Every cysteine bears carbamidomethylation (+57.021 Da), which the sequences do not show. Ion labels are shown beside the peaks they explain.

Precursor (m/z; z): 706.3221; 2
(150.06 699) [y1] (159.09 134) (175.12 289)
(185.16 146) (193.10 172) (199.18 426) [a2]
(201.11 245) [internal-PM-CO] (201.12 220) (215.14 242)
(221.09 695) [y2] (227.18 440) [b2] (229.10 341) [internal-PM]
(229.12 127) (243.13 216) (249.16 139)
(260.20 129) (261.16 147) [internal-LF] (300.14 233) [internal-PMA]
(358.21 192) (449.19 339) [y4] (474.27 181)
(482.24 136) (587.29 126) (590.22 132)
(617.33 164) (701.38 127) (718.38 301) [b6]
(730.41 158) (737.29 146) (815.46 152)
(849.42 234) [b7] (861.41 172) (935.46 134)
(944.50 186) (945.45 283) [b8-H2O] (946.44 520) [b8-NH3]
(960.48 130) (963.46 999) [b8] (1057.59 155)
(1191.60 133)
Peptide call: LLFTQDMNPMAM
Assignment confidence: confident, 99%
Alternatives: none found
PTMs: none; Elemental formula: C61H98N14O18S3; Theoretical neutral mass: 1410.6346 Da; Intensity explained: 58%; Cleavages seen: 6 of 11; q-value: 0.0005; Source protein: Valine--tRNA ligase (valS, O67411); Location: 673-684; Taxon: Aquifex aeolicus; Residues whose order the peaks leave open: F3-D6, P9-M10

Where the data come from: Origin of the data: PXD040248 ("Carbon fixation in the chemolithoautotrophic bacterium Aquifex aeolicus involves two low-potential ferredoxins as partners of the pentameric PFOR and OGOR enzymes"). Organism: Aquifex aeolicus. The sample: strain: VF5; material: cells; medium: SME mineral medium with thiosulfate under H2/CO2; time: late exponential phase; extract: total protein extract (5% SDS), S-Trap digestion. Proteolytic enzyme: trypsin. Fragmentation was carried out by HCD, with Q Exactive as the instrument.